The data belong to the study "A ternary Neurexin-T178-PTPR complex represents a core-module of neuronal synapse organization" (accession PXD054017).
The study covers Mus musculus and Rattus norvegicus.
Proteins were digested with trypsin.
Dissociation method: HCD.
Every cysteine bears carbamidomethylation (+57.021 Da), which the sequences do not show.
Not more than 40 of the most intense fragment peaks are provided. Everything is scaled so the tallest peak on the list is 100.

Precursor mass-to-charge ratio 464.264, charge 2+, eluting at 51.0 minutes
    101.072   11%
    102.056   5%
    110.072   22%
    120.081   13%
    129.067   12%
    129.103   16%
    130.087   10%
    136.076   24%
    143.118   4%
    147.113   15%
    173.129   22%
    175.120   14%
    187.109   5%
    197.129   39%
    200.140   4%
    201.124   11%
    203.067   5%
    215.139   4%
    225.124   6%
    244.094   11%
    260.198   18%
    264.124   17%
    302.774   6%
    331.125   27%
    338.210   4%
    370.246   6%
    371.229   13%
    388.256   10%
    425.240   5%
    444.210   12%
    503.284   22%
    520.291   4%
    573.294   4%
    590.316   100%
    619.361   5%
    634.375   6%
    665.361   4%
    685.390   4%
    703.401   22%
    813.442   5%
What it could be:
* (-17.03)-QILSDQLK (very high)
Modified residues: cyclisation to pyroglutamate on the N-terminus
Chemical formula: C41H70N10O14
Theoretical neutral mass: 926.5073 Da
Matched intensity: 72%
Bonds covered: 6 of 7
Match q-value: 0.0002
Neutral mass: 926.513 Da
Interpreted peaks: 147.113 (y1 +K); 260.198 (y2 +L); 388.256 (y3 +Q); 503.284 (y4 +D); 590.316 (y5 +S); 703.401 (y6 +L); 225.124 (b2 +(-17.03)-QI); 338.210 (b3 +L); 425.240 (b4 +S); 129.103 (y1-H2O); 130.087 (y1-NH3); 370.246 (y3-H2O); 371.229 (y3-NH3); 573.294 (y5-NH3); 685.390 (y6-H2O); 197.129 (a2); 173.129 (LS-CO internal); 201.124 (LS internal); 203.067 (SD internal); 244.094 (DQ internal); 331.125 (SDQ internal); 444.210 (LSDQ internal); 101.072 (immonium Q)